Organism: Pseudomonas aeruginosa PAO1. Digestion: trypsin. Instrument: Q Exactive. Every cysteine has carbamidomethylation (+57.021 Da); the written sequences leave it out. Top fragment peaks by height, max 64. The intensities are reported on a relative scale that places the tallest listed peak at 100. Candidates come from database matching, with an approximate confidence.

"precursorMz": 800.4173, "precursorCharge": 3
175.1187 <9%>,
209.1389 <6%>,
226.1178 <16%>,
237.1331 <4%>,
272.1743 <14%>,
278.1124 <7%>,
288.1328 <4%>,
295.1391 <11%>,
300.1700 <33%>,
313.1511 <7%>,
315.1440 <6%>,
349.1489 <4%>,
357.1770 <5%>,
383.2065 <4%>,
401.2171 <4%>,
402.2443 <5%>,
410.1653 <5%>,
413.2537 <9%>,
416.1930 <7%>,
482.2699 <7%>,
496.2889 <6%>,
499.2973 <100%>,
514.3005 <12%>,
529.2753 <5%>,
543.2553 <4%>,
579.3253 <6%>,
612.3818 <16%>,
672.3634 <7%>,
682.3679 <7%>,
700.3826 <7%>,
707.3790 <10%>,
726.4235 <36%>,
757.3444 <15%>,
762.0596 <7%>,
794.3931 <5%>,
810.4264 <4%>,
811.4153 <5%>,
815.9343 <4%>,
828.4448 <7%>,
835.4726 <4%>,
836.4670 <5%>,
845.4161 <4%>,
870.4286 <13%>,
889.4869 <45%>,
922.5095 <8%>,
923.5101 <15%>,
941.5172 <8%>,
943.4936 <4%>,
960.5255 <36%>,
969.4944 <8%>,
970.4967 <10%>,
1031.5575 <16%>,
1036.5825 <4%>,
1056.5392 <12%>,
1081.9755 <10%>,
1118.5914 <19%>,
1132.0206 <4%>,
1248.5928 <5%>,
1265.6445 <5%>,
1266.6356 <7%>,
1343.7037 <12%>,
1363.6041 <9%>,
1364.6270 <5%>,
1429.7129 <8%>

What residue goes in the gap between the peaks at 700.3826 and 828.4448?
The two peaks differ by 128.0622; this matches glutamine (Q), residue mass 128.0586.

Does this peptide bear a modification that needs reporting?
Negative.

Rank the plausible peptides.
LWLTWQIDPQSAAYNIPGGLR
Certainty: strong

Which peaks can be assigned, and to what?
y1+ 175.12, y4+ 402.24, y5+ 499.30, y6+ 612.38, y7+ 726.42, y8+ 889.49, y9+ 960.53, y10+ 1031.56, y11+ 1118.59, y13+ 1343.70, b2+ 300.17, b3+ 413.25, b4+ 514.30, b5+ 700.38, b6+ 828.44, b7+ 941.52, b8+ 1056.54, y5-NH3+ 482.27, b4-H2O+ 496.29, b5-H2O+ 682.37, b6-H2O+ 810.43, b6-NH3+ 811.42, b7-H2O+ 923.51, a2+ 272.17, PQ internal 226.12, YN internal 278.11, TW internal 288.13, PQS-H2O internal 295.14, PQS internal 313.15, WQ internal 315.14, AYN internal 349.15, QID internal 357.18, WLT-H2O internal 383.21, WLT internal 401.22, TWQ internal 416.19, LTWQ internal 529.28, WQID internal 543.26
Probable second peptide in the scan: DRGEDALIVYDDLSKQAVAYR [z=3] - y5+ 579.33, y6+ 707.38, b7+ 757.34, y7+ 835.47, b8+ 870.43, y8+ 922.51, b9+ 969.49, y11+ 1265.64